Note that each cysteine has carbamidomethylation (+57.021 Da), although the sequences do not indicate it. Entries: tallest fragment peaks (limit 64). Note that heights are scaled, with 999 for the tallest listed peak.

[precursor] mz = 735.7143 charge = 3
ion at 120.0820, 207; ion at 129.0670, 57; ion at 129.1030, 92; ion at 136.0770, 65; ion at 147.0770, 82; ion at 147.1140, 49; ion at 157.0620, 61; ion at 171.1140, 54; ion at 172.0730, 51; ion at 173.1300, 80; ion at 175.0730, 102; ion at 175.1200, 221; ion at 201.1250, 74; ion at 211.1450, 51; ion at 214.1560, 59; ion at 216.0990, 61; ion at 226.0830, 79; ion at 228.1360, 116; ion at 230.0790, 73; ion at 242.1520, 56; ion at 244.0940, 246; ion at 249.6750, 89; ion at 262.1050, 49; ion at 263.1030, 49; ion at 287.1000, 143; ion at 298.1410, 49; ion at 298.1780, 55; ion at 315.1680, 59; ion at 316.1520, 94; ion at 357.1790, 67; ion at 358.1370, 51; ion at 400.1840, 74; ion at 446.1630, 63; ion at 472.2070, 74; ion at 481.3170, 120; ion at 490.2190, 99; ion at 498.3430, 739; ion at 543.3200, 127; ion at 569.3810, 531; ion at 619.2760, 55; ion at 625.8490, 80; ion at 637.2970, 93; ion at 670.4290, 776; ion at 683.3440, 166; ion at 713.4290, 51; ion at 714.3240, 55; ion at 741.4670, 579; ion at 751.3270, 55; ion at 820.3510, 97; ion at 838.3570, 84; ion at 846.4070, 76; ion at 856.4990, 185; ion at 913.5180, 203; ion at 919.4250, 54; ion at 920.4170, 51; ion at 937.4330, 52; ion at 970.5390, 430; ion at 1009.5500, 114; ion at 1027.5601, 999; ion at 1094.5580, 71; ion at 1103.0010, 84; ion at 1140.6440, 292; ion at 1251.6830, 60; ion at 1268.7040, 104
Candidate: SSSLDFNSVQLGGGDATAPLLR (prob. 99%)
Monoisotopic mass: 2204.1073 Da
Precursor error: +6.2 ppm
Matched intensity: 85%
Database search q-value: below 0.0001
Precursor neutral mass: 2204.121 Da
Assignments: 1027.5601 = y11, 670.4290 = y6, 498.3430 = y4, 741.4670 = y7, 569.3810 = y5, 970.5390 = y10, 1140.6440 = y12, 244.0940 = b3-H2O, 175.1200 = y1, 120.0820 = imm F, 913.5180 = y9, 856.4990 = y8, 287.1000 = int(GGGD), 481.3170 = y4-NH3, 228.1360 = int(VQ), 1009.5500 = y11-H2O, 1268.7040 = y13, 175.0730 = b2, 490.2190 = b5, 820.3510 = b8-H2O, 316.1520 = int(SLD), 249.6750 = y4++, 838.3570 = b8, 147.0770 = a2, 173.1300 = int(SL-CO), 625.8490 = y13-H2O++, 201.1250 = int(SL), 472.2070 = b5-H2O, 230.0790 = int(GGD), 357.1790 = b4-H2O, 157.0620 = b2-H2O, 1251.6830 = y13-NH3, 214.1560 = int(QL-CO), 315.1680 = int(SVQ), 242.1520 = int(QL), 751.3270 = b7, 619.2760 = b6-H2O, 919.4250 = b9-H2O, 171.1140 = int(LG), 937.4330 = b9, 172.0730 = int(GGG), 211.1450 = int(PL), 298.1410 = int(SLD-H2O), 263.1030 = int(DF), 262.1050 = b3

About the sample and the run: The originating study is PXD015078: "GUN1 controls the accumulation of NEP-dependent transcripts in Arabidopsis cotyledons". Sample source (organism): Arabidopsis thaliana. The sample: strain: Col-0; genotype: wild type; material: seedlings (cotyledons); treatment: lincomycin; time: 6 days after sowing; extract: soluble protein fraction. The peptides come from proteins digested with trypsin. Instrument used: Q Exactive.